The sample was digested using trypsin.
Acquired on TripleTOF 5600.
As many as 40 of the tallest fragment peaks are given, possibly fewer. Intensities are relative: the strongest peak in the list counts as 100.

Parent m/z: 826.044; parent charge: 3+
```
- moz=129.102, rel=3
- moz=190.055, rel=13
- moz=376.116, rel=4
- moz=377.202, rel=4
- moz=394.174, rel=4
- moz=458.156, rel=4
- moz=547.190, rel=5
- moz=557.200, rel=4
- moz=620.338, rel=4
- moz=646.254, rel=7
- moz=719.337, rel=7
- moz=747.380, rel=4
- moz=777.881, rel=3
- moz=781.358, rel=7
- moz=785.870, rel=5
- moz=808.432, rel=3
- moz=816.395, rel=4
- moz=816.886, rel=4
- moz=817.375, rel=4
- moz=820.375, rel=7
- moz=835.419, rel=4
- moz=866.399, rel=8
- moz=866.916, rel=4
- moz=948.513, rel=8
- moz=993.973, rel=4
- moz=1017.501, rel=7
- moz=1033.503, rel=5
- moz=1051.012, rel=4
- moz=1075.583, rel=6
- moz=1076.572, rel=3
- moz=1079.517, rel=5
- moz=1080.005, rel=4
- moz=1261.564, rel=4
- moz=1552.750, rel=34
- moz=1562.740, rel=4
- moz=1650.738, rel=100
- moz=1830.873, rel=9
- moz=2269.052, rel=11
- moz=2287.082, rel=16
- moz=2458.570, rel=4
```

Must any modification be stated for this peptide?
Yes: acetylation on the N-terminus and oxidation on M1.

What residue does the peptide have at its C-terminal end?
Lysine, K.

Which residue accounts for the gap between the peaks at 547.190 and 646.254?
The residue matching the gap of 99.064 is valine (V), residue mass 99.068.

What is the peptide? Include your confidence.
1. (ac)-M(ox)EGNGVVAVYHNNGSGLSENQNK [0.99]

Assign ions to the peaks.
- y1-H2O, 129.10
- b1, 190.06
- b3, 376.12
- b5, 547.19
- b6, 646.25
- y6, 719.34
- y14²⁺, 781.36
- prec-NH3³⁺, 820.38
- y16²⁺, 866.40
- y19²⁺, 993.97
- y10, 1033.50
- y20²⁺, 1051.01
- y21²⁺, 1079.52
- y12, 1261.56
- y17, 1830.87
- y22-H2O, 2269.05
- y22, 2287.08

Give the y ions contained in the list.
y6, y10, y12, y14, y16, y17, y19, y20, y21 and y22.

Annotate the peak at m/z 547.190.
Assignment for m/z 547.190: b5, i.e. the first 5 residues (MEGNG), charge 1+.

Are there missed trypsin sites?
It has none.